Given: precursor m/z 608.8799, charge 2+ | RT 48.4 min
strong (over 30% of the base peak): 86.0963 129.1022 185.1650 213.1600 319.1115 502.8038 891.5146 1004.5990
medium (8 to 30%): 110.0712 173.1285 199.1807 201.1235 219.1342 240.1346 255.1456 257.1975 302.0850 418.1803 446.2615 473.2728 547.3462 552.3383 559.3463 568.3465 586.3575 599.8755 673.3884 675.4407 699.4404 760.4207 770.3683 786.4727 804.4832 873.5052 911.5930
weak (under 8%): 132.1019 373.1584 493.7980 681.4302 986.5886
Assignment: VLLSEKKISSI
Estimated confidence: 0.99
Modifications: none; Chemical formula: C55H101N13O17; Monoisotopic mass: 1215.7438 Da; Precursor mass error: +1.2 ppm; Protein: 60 kDa heat shock protein, mitochondrial (HSPD1, P10809); Residues: 244-254; Taxon: Homo sapiens; Residues the ladder does not order: K7-I8
Fragment assignments:
imm(L/I): 86.10
y1: 132.10
a2: 185.17
y2-H2O: 201.12
b2: 213.16
y2: 219.13
internal KK: 257.20
y8++: 446.26
internal SEKK: 473.27
y9-H2O++: 493.80
y9++: 502.80
y5: 547.35
y10++: 559.35
parent-H2O++: 599.88
y6: 675.44
y7-H2O: 786.47
y7: 804.48
y8-H2O: 873.51
y8: 891.51
b8: 911.59
y9-H2O: 986.59
y9: 1004.60

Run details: Derived from Homo sapiens. Enzyme field: none; sample not digested. Instrument used: Orbitrap Fusion. Fragmentation used: HCD.